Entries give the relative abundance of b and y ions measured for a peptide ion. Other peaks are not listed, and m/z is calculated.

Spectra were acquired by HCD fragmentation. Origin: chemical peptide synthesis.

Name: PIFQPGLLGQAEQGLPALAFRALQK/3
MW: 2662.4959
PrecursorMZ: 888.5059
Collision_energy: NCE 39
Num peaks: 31
147.1128 89 y1
211.1441 709 b2
275.1714 31 y2
308.2005 14 y5++
358.2125 250 b3
459.2926 52 y4
473.7953 13 y8++
486.2711 293 b4
509.3138 33 y9++
557.8402 123 y10++
583.3239 24 b5
615.3937 44 y5
640.3453 85 b6
753.4294 175 b7
762.4621 107 y6
833.4992 184 y7
866.5134 98 b8
923.5349 41 b9
946.5833 149 y8
1017.6204 116 y9
1051.5935 48 b10
1089.6233 22 y21++
1114.6731 999 y10
1122.6306 31 b11
1227.7572 44 y11
1251.6732 17 b12
1284.7787 196 y12
1412.8373 71 y13
1541.8799 64 y14
1612.9170 49 y15
1797.9969 34 y17

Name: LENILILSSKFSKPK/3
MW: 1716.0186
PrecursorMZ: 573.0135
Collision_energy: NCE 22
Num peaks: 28
147.1128 6 y1
243.1339 430 b2
244.1656 29 y2
303.6841 2 y5++
357.1768 101 b3
367.7316 2 y6++
372.2605 4 y3
411.2476 6 y7++
454.7636 43 y8++
459.2926 6 y4
470.2609 62 b4
511.3057 49 y9++
556.3397 3 b10++
567.8477 121 y10++
583.3450 24 b5
606.3610 20 y5
624.3897 382 y11++
629.8739 3 b11++
680.9318 122 y12++
696.4291 15 b6
734.4559 2 y6
737.9532 999 y13++
802.4745 218 y14++
821.4880 3 y7
908.5200 10 y8
1021.6041 8 y9
1134.6881 4 y10
1247.7722 3 y11

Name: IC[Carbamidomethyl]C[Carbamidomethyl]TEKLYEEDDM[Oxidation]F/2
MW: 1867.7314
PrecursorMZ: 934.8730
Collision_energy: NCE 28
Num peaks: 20
166.0863 105 y1
274.1220 999 b2
313.1216 862 y2
428.1486 232 y3
434.1526 181 b3
543.1755 168 y4
664.2429 231 b5
721.3023 116 b11++
778.8158 209 b12++
792.3379 349 b6
905.4219 891 b7
964.3240 109 y7
1068.4852 717 b8
1197.5278 320 b9
1205.5031 105 y9
1326.5704 136 b10
1435.5934 115 y11
1441.5974 215 b11
1556.6244 282 b12
1595.6240 222 y12

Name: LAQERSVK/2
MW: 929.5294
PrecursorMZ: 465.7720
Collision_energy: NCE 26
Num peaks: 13
147.1128 604 y1
185.1284 414 b2
246.1812 38 y2
313.1870 93 b3
373.7114 640 y6++
409.2299 944 y7++
442.2296 24 b4
489.3144 170 y4
618.3569 317 y5
685.3628 262 b6
746.4155 999 y6
784.4312 719 b7
817.4526 621 y7

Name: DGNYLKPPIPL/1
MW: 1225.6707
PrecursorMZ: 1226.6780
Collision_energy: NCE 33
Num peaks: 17
173.0557 10 b2
229.1547 96 y2
287.0986 246 b3
342.2387 12 y3
439.2915 17 y4
450.1619 262 b4
536.3442 999 y5
563.2460 100 b5
664.4392 61 y6
691.3409 12 b6
777.5233 5 y7
788.3937 74 b7
885.4465 6 b8
940.5866 2 y8
998.5306 48 b9
1095.5834 5 b10
1111.6510 5 y10

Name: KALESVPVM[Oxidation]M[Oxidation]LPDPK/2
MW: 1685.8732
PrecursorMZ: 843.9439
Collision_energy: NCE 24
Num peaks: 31
147.1128 21 y1
200.1394 22 b2
244.1656 999 y2
313.2234 42 b3
359.1925 7 y3
442.2660 75 b4
456.2453 92 y4
486.2652 5 b9++
529.2980 38 b5
530.2643 20 y9++
559.7828 9 b10++
569.3293 15 y5
628.3665 410 b6
716.3647 8 y6
722.3647 5 b13++
725.4192 9 b7
744.3779 15 y13++
770.8911 5 b14++
824.4876 18 b8
863.4001 17 y7
962.4686 7 y8
971.5230 8 b9
1059.5214 378 y9
1118.5585 8 b10
1158.5897 28 y10
1231.6425 45 b11
1245.6217 59 y11
1374.6643 27 y12
1443.7222 377 b13
1487.7484 15 y13
1558.7855 14 y14

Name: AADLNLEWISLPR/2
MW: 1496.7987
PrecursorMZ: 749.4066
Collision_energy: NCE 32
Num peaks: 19
143.0815 186 b2
175.1190 168 y1
258.1085 780 b3
272.1717 492 y2
371.1925 116 b4
385.2558 195 y3
472.2878 637 y4
485.2354 89 b5
585.3719 418 y5
598.3195 93 b6
727.3621 63 b7
771.4512 915 y6
900.4938 999 y7
913.4414 46 b8
1013.5778 562 y8
1026.5255 27 b9
1127.6207 636 y9
1240.7048 79 y10
1355.7318 79 y11

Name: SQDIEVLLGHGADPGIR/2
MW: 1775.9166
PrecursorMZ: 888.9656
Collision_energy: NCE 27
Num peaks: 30
175.1190 25 y1
216.0979 24 b2
331.1248 66 b3
442.2773 999 y4
444.2089 36 b4
553.3093 5 y11++
557.3042 26 y5
573.2515 54 b5
602.8435 22 y12++
628.3413 14 y6
667.3647 20 y13++
672.3199 64 b6
685.3628 85 y7
723.9068 34 y14++
781.4203 28 y15++
785.4039 70 b7
822.4217 87 y8
879.4431 249 y9
898.4880 40 b8
955.5095 24 b9
992.5272 136 y10
1092.5684 45 b10
1105.6113 100 y11
1149.5898 12 b11
1204.6797 47 y12
1220.6270 22 b12
1333.7223 42 y13
1335.6539 443 b13
1561.8333 4 y15
1602.8123 9 b16

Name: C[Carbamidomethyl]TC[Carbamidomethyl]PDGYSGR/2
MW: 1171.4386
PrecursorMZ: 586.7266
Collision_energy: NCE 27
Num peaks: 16
175.1190 7 y1
232.1404 19 y2
262.0856 218 b2
319.1725 75 y3
376.1721 61 y7++
422.1162 224 b3
456.1874 273 y8++
482.2358 24 y4
506.7113 15 y9++
539.2573 142 y5
634.1960 10 b5
654.2842 50 y6
751.3369 999 y7
854.2808 8 b7
911.3676 402 y8
1012.4153 42 y9

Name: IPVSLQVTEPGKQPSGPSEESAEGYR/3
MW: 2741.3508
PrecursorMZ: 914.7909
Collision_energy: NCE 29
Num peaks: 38
175.1190 100 y1
211.1441 347 b2
310.2125 166 b3
395.2037 156 y3
397.2445 270 b4
510.3286 124 b5
524.2463 53 y4
562.7463 91 y10++
591.2571 40 y11++
638.3872 179 b6
682.3155 127 y6
683.2995 543 y13++
689.3904 139 b13++
737.4556 176 b7
747.3288 46 y14++
811.3581 146 y7
811.3763 146 y15++
838.5033 49 b8
839.8870 34 y16++
888.4134 960 y17++
940.4007 68 y8
952.9347 124 y18++
967.5459 216 b9
1003.4585 367 y19++
1027.4327 58 y9
1052.9927 280 y20++
1117.0220 222 y21++
1124.4855 211 y10
1173.5641 148 y22++
1181.5070 205 y11
1217.0801 246 y23++
1249.7151 34 b12
1266.6143 138 y24++
1268.5389 95 y12
1365.5917 999 y13
1377.7737 59 b13
1493.6503 80 y14
1775.8195 32 y17

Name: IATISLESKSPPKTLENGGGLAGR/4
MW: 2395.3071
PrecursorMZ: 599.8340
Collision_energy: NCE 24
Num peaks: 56
175.1190 3 y1
185.1284 231 b2
208.6344 6 y4++
232.1404 14 y2
237.1452 3 y5++
265.6559 2 y6++
286.1761 38 b3
294.1666 6 y7++
303.1775 46 y3
351.1881 5 y8++
399.2602 6 b4
415.7094 2 y9++
416.2616 11 y4
456.2528 9 y14+++
473.2831 25 y5
485.2634 2 y15+++
486.2922 3 b5
515.7926 4 b10++
522.7753 5 y11++
527.9617 3 y16+++
530.3045 26 y6
556.9724 30 y17+++
565.9891 2 b16+++
586.8228 5 y12++
587.3260 36 y7
599.9866 13 y18+++
604.0034 3 b17+++
623.0106 4 b18+++
635.3491 19 y13++
637.6813 22 y19+++
642.0177 3 b19+++
661.0248 19 b20+++
666.6920 153 y20+++
683.8755 73 y14++
698.7195 11 b21+++
701.3689 28 y8
704.3867 128 y21+++
727.3915 70 y15++
738.0693 999 y22+++
741.4058 9 b23+++
761.7483 454 y23+++
783.9587 2 b15++
791.4390 5 y16++
830.4115 11 y9
834.9550 18 y17++
848.4800 6 b16++
899.4763 15 y18++
905.5015 3 b17++
934.0122 1 b18++
943.4955 5 y10
956.0184 6 y19++
962.5229 2 b19++
991.0337 16 b20++
999.5344 24 y20++
1030.5779 3 b10
1044.5432 6 y11

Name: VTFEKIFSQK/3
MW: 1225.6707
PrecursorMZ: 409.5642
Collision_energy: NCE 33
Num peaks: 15
138.0893 107 y2++
147.1128 600 y1
201.1234 323 b2
275.1714 135 y2
362.2034 785 y3
375.7291 171 y6++
440.2504 79 y7++
509.2718 999 y4
513.7845 273 y8++
564.3084 201 y9++
605.3293 157 b5
622.3559 837 y5
750.4509 806 y6
879.4935 736 y7
1026.5619 49 y8